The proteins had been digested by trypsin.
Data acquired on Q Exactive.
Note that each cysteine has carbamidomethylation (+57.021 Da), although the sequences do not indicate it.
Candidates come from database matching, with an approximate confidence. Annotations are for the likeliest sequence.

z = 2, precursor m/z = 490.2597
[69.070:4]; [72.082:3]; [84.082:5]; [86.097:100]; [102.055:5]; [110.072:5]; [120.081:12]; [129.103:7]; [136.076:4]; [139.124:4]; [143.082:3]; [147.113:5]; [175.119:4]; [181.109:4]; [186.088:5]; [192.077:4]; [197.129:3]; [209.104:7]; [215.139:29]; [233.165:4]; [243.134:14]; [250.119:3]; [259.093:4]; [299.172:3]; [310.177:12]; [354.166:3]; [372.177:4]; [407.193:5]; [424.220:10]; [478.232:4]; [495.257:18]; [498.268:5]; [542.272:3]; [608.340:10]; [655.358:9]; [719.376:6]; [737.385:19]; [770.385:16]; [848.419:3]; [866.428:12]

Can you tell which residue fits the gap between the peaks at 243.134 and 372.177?
Gap of 129.043 observed, consistent with residue mass 129.043 for glutamate (E).

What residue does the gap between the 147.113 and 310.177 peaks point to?
The peaks are 163.064 apart, matching tyrosine (Y) with residue mass 163.063.

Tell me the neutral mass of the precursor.
M = (m/z − 1.00728) × 2 = 978.505 Da.

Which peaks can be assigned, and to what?
ion	m/z
immonium K-NH3	84.082
immonium L/I	86.097
immonium E	102.055
y1-H2O	129.103
immonium Y	136.076
y1	147.113
int AN	186.088
a2	215.139
b2	243.134
int EE	259.093
int IAN	299.172
y2	310.177
b3-H2O	354.166
b3	372.177
y3-NH3	407.193
y3	424.220
y4-NH3	478.232
y4	495.257
y5	608.340
y6-H2O	719.376
y6	737.385
y7-H2O	848.419
y7	866.428

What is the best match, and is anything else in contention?
- IEEIANYK, probability 99%

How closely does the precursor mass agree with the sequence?
The computed m/z is 490.2584; the error is therefore +2.7 ppm.

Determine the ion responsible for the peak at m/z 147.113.
m/z 147.113 represents y1, namely the last residue (K), charge 1+.

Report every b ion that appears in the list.
b2 and b3.